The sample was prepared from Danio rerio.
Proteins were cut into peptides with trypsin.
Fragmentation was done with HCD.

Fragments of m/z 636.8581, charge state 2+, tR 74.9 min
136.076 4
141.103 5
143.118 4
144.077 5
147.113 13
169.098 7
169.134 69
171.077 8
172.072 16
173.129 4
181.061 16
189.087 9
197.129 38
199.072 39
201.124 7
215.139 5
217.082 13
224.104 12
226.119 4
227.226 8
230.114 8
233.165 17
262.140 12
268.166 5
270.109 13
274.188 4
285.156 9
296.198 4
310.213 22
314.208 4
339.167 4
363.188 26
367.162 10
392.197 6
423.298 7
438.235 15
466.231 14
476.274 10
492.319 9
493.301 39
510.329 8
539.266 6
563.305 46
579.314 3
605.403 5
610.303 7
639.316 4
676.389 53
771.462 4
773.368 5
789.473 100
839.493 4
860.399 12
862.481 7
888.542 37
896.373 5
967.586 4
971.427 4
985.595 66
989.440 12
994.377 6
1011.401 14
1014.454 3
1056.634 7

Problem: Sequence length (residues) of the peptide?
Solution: Length: 12 residues.

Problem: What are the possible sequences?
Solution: ESAPVLLSITDK
Confidence: 99%

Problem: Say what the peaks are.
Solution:
789.473: y7
169.134: int(PV-28)
985.595: y9
676.389: y6
563.305: y5
199.072: b2-18
493.301: y9^2
197.129: int(PV)
888.542: y8
363.188: y3
310.213: int(PVL)
466.231: b5-18
270.109: b3-18
147.113: y1
217.082: b2
262.140: y2
367.162: b4-18
476.274: y4
189.087: a2
510.329: int(PVLLS)
1056.634: y10
169.098: int(AP)
423.298: int(PVLL)
201.124: int(LS)
215.139: int(IT)
141.103: int(AP-28)
268.166: int(APV)
967.586: y9-18
173.129: int(LS-28)
296.198: int(LLS-18)
771.462: y7-18
314.208: int(LLS)
579.314: b6-18
Looks chimeric with: NGLESYAFNMK [z=2] - b2 172.072, b3 285.156, y3 392.197, y4 539.266, y5 610.303, y6 773.368, y7 860.399, y8 989.440